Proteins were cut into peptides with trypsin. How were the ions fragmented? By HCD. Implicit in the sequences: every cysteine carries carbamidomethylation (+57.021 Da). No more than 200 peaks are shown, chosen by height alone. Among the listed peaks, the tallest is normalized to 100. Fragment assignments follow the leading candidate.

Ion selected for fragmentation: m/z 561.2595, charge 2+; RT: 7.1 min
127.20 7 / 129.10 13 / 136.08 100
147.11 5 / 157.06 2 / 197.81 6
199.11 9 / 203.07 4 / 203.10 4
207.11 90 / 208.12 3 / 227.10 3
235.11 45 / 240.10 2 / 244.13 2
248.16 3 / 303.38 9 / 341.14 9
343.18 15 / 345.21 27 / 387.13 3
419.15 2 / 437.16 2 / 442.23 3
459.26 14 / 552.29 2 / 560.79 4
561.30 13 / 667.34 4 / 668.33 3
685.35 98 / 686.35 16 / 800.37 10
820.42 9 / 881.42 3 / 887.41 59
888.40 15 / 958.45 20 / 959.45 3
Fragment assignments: 129.10 y1-H2O, 136.08 imm(Y), 147.11 y1, 199.11 int(PT), 203.07 int(SD), 207.11 a2, 208.12 a2 13C, 227.10 int(PE), 235.11 b2, 248.16 y2, 341.14 int(PEN), 343.18 y6^2, 345.21 y3, 419.15 b4-H2O, 437.16 b4, 442.23 y4-NH3, 459.26 y4, 667.34 y6-H2O, 668.33 y6-NH3, 685.35 y6, 686.35 y6 13C, 800.37 y7, 887.41 y8, 958.45 y9, 959.45 y9 13C
Likeliest peptide: YASDPENPTK
Probability: 99%
Modifications: none; Error: +0.7 ppm; Share of listed intensity explained: 87%; Order not fixed by the main ion series: P5-E6